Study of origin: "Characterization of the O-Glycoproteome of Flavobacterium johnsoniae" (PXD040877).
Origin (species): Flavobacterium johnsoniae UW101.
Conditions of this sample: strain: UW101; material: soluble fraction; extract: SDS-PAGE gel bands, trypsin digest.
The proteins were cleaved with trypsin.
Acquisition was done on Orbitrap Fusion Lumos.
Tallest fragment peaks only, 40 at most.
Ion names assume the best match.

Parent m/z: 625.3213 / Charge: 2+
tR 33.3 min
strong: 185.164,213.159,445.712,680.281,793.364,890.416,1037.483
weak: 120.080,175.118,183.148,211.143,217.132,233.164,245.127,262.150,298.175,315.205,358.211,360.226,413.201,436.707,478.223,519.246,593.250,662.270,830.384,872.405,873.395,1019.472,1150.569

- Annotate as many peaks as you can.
  175.118 y1, 262.150 y2, 478.223 y4, 593.250 y5, 680.281 y6, 793.364 y7, 890.416 y8, 445.712 y8++, 1037.483 y9, 519.246 y9++, 1150.569 y10, 213.159 b2, 360.226 b3, 662.270 y6-H2O, 872.405 y8-H2O, 873.395 y8-NH3, 436.707 y8-H2O++, 1019.472 y9-H2O, 185.164 a2, 183.148 int. PI-CO, 211.143 int. PI, 217.132 int. FP-CO, 245.127 int. FP, 298.175 int. PIS, 358.211 int. IFP, 413.201 int. PISD, 120.080 Imm-F

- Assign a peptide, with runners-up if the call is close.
  VIFPISDSESR, probability 99%

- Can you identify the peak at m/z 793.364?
  m/z: 793.364 | Ion: y7 | Description: the last 7 residues (ISDSESR), charge 1+

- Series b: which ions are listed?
  b2 and b3.

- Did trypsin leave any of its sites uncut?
  Missed cleavages: none.

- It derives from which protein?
  Glycosidase (Fjoh_0171, A5FNK7), residues 262 to 272.